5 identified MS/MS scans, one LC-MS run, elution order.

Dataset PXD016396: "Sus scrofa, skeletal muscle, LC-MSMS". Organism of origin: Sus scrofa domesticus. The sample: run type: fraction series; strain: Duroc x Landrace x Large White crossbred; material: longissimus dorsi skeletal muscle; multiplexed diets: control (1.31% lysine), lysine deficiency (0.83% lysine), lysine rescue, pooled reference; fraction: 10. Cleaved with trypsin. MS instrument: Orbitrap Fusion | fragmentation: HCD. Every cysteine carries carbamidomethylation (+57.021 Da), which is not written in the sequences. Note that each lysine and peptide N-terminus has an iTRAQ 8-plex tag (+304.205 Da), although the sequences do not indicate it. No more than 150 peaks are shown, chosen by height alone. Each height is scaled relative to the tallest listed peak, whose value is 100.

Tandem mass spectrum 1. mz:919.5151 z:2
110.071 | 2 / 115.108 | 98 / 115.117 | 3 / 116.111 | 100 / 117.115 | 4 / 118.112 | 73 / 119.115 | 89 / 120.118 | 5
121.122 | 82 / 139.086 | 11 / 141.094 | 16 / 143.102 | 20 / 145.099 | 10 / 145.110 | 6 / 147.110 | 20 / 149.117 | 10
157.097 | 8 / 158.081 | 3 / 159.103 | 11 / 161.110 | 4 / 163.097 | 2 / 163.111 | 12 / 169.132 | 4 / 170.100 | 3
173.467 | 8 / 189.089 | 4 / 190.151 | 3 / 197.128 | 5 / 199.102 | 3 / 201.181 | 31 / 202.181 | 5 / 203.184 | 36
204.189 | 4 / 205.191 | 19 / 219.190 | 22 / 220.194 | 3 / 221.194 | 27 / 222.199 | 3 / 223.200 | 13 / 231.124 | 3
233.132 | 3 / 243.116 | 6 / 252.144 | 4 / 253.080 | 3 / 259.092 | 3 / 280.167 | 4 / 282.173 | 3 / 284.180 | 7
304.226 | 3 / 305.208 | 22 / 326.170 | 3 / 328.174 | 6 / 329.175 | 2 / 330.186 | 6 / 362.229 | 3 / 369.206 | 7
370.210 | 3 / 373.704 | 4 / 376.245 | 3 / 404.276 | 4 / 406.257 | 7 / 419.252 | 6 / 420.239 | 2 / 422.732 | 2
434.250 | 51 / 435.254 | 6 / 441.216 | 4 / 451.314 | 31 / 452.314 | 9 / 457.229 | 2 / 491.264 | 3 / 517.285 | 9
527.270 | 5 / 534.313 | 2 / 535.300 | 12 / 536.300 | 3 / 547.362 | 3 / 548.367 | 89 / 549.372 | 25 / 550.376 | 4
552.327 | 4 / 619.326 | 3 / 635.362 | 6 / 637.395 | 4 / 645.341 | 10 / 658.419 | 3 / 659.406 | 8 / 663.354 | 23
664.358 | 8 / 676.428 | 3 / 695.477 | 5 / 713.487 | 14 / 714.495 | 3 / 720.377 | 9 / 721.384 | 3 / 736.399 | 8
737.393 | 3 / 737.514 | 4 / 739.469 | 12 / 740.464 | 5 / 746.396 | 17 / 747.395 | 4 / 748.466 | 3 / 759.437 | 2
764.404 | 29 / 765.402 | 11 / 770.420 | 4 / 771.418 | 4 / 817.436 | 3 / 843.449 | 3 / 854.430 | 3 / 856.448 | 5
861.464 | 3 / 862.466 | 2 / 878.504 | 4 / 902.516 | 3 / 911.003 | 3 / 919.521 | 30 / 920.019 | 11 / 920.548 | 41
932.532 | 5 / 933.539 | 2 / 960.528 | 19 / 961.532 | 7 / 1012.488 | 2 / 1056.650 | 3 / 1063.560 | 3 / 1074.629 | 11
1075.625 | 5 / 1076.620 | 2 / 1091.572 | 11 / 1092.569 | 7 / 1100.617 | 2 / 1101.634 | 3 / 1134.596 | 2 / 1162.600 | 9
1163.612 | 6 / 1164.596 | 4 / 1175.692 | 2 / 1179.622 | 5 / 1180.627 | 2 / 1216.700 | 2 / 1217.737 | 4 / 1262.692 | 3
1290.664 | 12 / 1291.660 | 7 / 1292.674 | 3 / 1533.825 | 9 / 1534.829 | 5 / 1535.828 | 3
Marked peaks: 451.314 = y1, 548.367 = y2, 676.428 = y3, 878.504 = y5, 1074.629 = y7, 1175.692 = y8, 434.250 = b1, 535.300 = b2, 663.354 = b3, 764.404 = b4, 861.464 = b5, 960.528 = b6, 1091.572 = b7, 1162.600 = b8, 1290.664 = b9, 658.419 = y3-H2O, 659.406 = y3-NH3, 517.285 = b2-H2O, 645.341 = b3-H2O, 746.396 = b4-H2O, 843.449 = b5-H2O, 406.257 = a1, 635.362 = a3, 932.532 = a6, 911.003 = precursor-NH3 2+, 115.108 = reporter ion, 115.117 = reporter ion, 116.111 = reporter ion, 117.115 = reporter ion, 118.112 = reporter ion, 119.115 = reporter ion, 120.118 = reporter ion, 121.122 = reporter ion, 435.254 = b1 M+1, 452.314 = y1 M+1, 536.300 = b2 M+1, 549.372 = y2 M+1, 550.376 = y2 M+2, 664.358 = b3 M+1, 747.395 = b4-H2O M+1, 765.402 = b4 M+1, 862.466 = b5 M+1, 933.539 = a6 M+1, 961.532 = b6 M+1, 1075.625 = y7 M+1, 1076.620 = y7 M+2, 1092.569 = b7 M+1, 1163.612 = b8 M+1, 1291.660 = b9 M+1, 1292.674 = b9 M+2
Potential peptides:
1. ETQTPVMAQPK (99%)
Molecular formula: C66[13C]14H136N20[15N]2O24S; Intensity explained: 58%; Observed mass: 1837.016 Da

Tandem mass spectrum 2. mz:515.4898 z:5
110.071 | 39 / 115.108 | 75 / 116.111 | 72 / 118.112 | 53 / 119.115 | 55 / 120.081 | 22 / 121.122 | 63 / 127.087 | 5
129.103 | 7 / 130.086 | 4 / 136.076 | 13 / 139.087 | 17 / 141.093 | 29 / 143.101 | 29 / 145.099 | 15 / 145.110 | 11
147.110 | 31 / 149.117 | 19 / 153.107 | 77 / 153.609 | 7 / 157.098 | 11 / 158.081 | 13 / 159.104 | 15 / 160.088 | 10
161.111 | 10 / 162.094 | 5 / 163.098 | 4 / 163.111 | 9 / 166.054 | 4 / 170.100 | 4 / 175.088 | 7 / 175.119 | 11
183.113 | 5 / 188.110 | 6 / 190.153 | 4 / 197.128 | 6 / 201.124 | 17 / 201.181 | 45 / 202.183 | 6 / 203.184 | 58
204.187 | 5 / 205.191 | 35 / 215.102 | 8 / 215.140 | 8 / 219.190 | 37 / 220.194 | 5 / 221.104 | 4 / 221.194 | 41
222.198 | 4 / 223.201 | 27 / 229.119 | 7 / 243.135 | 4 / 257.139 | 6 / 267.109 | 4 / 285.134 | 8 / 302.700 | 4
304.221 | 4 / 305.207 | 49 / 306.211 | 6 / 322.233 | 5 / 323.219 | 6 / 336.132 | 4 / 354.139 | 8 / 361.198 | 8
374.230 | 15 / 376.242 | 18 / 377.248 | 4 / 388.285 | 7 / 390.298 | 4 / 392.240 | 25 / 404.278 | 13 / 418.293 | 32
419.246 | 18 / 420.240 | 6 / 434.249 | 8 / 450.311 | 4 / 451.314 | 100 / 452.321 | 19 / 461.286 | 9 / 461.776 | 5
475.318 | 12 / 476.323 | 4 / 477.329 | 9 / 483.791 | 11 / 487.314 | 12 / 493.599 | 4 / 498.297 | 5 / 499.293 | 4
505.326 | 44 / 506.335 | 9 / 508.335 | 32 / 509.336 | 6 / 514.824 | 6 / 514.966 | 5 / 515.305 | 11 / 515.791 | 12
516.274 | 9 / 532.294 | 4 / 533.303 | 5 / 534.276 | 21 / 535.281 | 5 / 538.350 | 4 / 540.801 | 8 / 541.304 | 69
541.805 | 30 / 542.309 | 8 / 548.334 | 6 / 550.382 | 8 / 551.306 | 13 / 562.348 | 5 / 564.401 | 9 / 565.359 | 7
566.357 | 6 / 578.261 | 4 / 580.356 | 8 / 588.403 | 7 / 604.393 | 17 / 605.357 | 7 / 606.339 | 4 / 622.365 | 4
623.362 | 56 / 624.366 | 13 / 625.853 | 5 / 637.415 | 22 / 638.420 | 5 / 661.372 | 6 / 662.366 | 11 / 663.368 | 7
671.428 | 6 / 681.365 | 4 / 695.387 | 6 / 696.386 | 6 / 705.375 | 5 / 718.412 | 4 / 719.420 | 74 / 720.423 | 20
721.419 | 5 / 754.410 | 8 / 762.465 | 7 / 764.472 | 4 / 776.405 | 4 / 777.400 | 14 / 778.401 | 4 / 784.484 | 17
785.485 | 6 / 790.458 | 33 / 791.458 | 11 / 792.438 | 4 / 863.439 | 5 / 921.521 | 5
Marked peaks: 451.314 = y1, 550.382 = y2, 637.415 = y3, 784.484 = y4, 625.853 = y8 2+, 534.276 = b2, 483.791 = b3 2+, 541.304 = b4 2+, 662.366 = b6 2+, 681.365 = y9-H2O 2+, 532.294 = b4-H2O 2+, 110.071 = immonium H, 305.207 = whole tag, 115.108 = reporter ion, 116.111 = reporter ion, 118.112 = reporter ion, 119.115 = reporter ion, 121.122 = reporter ion, 306.211 = whole tag M+1, 452.321 = y1 M+1, 535.281 = b2 M+1, 541.805 = b4 2+ M+1, 542.309 = b4 2+ M+2, 638.420 = y3 M+1, 785.485 = y4 M+1
Potential peptides:
1. NDKDIELSEHFSVK (99%)
Molecular formula: C93[13C]21H185N28[15N]3O35; Intensity explained: 33%; Observed mass: 2572.413 Da

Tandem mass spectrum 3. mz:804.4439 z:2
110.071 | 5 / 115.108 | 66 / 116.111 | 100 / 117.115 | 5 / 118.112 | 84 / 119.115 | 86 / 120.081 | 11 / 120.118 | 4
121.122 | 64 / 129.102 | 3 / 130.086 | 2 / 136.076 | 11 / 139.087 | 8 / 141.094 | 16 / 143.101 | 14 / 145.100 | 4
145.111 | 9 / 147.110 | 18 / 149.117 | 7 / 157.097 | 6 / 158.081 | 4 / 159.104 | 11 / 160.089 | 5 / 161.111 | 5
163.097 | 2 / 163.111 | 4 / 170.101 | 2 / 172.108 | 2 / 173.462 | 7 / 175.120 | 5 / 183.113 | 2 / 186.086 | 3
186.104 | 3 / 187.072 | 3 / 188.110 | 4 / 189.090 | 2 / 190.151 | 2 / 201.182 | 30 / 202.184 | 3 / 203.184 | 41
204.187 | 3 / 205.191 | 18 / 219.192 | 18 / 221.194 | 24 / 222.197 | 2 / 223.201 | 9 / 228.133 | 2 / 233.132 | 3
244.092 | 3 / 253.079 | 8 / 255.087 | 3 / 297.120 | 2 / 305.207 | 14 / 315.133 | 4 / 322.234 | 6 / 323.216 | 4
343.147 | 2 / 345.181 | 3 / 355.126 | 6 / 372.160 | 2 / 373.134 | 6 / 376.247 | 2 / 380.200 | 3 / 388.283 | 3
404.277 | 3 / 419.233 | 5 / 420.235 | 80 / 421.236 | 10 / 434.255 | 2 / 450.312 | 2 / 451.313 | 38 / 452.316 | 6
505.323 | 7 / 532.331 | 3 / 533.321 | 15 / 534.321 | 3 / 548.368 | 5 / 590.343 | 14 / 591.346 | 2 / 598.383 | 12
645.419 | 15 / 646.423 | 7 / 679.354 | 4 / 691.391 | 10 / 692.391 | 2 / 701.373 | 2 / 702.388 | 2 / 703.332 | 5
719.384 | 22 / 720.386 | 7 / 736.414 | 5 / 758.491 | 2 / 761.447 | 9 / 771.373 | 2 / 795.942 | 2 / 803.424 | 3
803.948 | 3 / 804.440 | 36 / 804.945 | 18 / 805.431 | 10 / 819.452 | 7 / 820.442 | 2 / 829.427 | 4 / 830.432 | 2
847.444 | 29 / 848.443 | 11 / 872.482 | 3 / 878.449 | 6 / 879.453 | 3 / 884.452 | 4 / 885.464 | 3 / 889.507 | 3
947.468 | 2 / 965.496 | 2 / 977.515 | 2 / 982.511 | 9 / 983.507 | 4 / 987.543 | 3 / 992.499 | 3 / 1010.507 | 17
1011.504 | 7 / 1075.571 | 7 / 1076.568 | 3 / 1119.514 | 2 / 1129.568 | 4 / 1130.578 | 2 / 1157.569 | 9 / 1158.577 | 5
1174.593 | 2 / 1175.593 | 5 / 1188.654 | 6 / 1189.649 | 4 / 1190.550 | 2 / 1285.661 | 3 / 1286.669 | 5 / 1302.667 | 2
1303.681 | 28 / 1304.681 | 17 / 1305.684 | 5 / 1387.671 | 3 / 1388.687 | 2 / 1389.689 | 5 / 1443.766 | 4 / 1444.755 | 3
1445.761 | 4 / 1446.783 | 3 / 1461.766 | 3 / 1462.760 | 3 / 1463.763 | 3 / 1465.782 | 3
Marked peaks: 451.313 = y1, 598.383 = y2, 761.447 = y3, 889.507 = y4, 1075.571 = y6, 1188.654 = y7, 420.235 = b1, 533.321 = b2, 590.343 = b3, 719.384 = b4, 847.444 = b5, 1010.507 = b6, 1157.569 = b7, 872.482 = y4-NH3, 701.373 = b4-H2O, 829.427 = b5-H2O, 992.499 = b6-H2O, 505.323 = a2, 691.391 = a4, 819.452 = a5, 982.511 = a6, 804.440 = precursor 2+, 136.076 = immonium Y, 115.108 = reporter ion, 116.111 = reporter ion, 117.115 = reporter ion, 118.112 = reporter ion, 119.115 = reporter ion, 120.118 = reporter ion, 121.122 = reporter ion, 421.236 = b1 M+1, 452.316 = y1 M+1, 534.321 = b2 M+1, 591.346 = b3 M+1, 692.391 = a4 M+1, 720.386 = b4 M+1, 804.945 = precursor 2+ M+1, 830.432 = b5-H2O M+1, 848.443 = b5 M+1, 983.507 = a6 M+1, 1011.504 = b6 M+1, 1076.568 = y6 M+1, 1158.577 = b7 M+1, 1189.649 = y7 M+1
Potential peptides:
1. DLGEQYFK (99%)
Molecular formula: C60[13C]14H114N16[15N]2O21; Intensity explained: 58%; Observed mass: 1606.873 Da

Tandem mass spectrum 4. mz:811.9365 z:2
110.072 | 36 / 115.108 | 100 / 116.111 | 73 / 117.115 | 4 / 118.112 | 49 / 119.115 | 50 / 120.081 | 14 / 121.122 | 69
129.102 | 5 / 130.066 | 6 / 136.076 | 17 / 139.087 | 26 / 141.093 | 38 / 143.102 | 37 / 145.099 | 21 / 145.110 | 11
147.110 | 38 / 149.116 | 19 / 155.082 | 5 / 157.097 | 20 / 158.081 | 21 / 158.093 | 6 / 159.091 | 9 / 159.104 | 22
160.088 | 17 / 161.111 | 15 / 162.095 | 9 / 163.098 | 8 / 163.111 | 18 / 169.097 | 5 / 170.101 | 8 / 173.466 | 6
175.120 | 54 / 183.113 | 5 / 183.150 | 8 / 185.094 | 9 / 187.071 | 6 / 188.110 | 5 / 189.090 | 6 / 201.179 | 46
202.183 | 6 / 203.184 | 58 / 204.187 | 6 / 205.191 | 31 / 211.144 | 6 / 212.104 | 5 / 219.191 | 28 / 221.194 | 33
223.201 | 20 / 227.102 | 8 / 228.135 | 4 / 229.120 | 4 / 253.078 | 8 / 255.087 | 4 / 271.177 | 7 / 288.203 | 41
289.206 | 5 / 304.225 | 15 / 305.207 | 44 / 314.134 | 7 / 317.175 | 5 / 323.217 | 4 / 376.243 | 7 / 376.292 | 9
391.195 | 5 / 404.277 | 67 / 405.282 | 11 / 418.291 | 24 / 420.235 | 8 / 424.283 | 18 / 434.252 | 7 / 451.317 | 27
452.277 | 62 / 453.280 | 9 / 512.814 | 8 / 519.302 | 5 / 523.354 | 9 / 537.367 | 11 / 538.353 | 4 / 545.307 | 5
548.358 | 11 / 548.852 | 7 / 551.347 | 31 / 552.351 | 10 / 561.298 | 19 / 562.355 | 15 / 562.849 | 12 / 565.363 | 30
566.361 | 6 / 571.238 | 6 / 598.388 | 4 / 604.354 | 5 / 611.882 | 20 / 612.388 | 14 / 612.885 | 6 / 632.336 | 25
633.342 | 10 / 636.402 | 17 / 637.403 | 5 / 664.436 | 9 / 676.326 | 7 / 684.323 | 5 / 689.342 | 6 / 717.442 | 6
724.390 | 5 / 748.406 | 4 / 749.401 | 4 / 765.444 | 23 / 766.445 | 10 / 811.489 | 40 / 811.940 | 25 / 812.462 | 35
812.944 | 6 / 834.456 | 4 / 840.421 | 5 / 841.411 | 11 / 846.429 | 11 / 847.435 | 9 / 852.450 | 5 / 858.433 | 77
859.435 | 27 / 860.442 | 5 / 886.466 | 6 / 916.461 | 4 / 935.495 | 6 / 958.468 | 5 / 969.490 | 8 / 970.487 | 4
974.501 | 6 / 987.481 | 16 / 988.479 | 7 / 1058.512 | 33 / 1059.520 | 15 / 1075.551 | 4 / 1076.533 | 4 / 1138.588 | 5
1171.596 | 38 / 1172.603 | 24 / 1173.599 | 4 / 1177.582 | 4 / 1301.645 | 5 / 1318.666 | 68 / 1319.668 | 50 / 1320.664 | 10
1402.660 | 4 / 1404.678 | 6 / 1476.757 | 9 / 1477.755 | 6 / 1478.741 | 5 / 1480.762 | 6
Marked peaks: 175.120 = y1, 288.203 = y2, 545.307 = y5, 632.336 = y6, 858.433 = y8, 987.481 = y9, 1058.512 = y10, 1171.596 = y11, 452.277 = b1, 565.363 = b2, 636.402 = b3, 765.444 = b4, 158.093 = y1-NH3, 271.177 = y2-NH3, 840.421 = y8-H2O, 841.411 = y8-NH3, 424.283 = a1, 537.367 = a2, 811.940 = precursor 2+, 314.134 = PES internal, 571.238 = PESAGE internal, 115.108 = reporter ion, 116.111 = reporter ion, 117.115 = reporter ion, 118.112 = reporter ion, 119.115 = reporter ion, 121.122 = reporter ion, 289.206 = y2 M+1, 453.280 = b1 M+1, 566.361 = b2 M+1, 633.342 = y6 M+1, 637.403 = b3 M+1, 766.445 = b4 M+1, 859.435 = y8 M+1, 860.442 = y8 M+2, 988.479 = y9 M+1, 1059.520 = y10 M+1, 1172.603 = y11 M+1, 1173.599 = y11 M+2
Potential peptides:
1. FLAEPESAGELR (99%)
Molecular formula: C65[13C]7H115N18[15N]O23; Intensity explained: 39%; Observed mass: 1621.858 Da

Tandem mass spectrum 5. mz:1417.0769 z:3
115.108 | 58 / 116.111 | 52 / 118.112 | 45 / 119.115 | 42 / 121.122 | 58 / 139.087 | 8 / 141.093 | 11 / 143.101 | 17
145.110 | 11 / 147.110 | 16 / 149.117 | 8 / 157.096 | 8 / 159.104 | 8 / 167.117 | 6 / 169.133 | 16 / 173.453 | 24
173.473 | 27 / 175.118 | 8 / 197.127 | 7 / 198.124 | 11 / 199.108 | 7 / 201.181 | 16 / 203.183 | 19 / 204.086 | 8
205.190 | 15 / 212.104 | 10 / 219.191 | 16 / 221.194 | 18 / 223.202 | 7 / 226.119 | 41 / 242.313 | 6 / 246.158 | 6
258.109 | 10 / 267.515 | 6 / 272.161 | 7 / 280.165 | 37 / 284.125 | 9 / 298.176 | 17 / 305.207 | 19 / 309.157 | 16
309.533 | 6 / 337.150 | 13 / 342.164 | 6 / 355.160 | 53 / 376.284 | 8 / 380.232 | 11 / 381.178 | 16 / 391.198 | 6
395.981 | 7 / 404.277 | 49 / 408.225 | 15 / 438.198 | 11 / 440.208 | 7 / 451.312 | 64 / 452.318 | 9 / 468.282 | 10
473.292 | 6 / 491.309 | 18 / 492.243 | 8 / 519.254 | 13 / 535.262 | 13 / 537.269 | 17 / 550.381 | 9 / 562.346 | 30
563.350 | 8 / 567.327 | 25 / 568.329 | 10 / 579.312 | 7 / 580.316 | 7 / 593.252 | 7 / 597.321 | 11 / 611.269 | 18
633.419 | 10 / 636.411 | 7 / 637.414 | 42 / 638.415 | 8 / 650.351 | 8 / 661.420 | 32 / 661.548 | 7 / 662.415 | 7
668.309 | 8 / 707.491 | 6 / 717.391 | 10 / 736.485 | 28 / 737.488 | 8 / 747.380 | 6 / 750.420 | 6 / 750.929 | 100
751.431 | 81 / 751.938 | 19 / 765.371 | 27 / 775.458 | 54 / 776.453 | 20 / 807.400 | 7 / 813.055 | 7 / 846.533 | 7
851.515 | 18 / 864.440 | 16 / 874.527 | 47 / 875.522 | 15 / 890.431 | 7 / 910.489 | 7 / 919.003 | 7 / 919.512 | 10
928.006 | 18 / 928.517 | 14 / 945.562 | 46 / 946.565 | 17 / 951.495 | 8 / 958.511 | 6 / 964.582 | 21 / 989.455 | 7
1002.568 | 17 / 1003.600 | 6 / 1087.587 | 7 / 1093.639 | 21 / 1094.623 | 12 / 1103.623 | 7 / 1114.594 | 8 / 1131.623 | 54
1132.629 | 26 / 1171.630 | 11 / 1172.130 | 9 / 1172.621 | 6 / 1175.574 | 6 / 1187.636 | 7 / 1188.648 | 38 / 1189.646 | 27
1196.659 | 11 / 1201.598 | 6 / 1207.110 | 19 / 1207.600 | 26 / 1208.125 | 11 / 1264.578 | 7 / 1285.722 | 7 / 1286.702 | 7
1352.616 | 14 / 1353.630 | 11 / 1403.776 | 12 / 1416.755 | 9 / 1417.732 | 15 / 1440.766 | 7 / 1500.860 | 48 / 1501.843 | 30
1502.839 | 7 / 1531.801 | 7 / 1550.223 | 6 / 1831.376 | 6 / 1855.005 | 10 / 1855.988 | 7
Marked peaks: 451.312 = y1, 550.381 = y2, 637.414 = y3, 736.485 = y4, 851.515 = y5, 964.582 = y6, 1093.639 = y7, 1403.776 = y10, 1500.860 = y11, 750.929 = y11 2+, 1855.005 = y14, 928.006 = y14 2+, 404.277 = b1, 491.309 = b2, 562.346 = b3, 661.420 = b4, 775.458 = b5, 874.527 = b6, 945.562 = b7, 1002.568 = b8, 1131.623 = b9, 1188.648 = b10, 1285.722 = b11, 919.003 = y14-H2O 2+, 473.292 = b2-H2O, 1114.594 = b9-NH3, 1171.630 = b10-NH3, 376.284 = a1, 633.419 = a4, 846.533 = a6, 169.133 = PV-CO internal, 197.127 = PV internal, 198.124 = PQ-CO internal, 212.104 = PN internal, 226.119 = PQ internal, 258.109 = QE internal, 272.161 = TVA internal, 280.165 = PVT-H2O internal, 284.125 = EGP internal, 298.176 = PVT internal, 309.157 = PPN internal, 337.150 = EPQ-H2O internal, 355.160 = EPQ internal, 381.178 = EGPP internal, 408.225 = PPNV internal, 438.198 = EPPN internal, 468.282 = PVTVA internal, 597.321 = PVTVAE internal, 611.269 = PPGETE internal, 650.351 = PPNVEL internal, 115.108 = reporter ion, 116.111 = reporter ion, 118.112 = reporter ion, 119.115 = reporter ion, 121.122 = reporter ion, 452.318 = y1 M+1, 563.350 = b3 M+1, 638.415 = y3 M+1, 737.488 = y4 M+1, 751.431 = y11 2+ M+1, 751.938 = y11 2+ M+2, 919.512 = y14-H2O 2+ M+1, 946.565 = b7 M+1, 1132.629 = b9 M+1, 1189.646 = b10 M+1
Potential peptides:
1. VSAVNVAGEGPPGETEPVTVAEPQEPPNVELDVSVK (99%)
Molecular formula: C172[13C]14H302N46[15N]2O64; Intensity explained: 64%; Observed mass: 4248.209 Da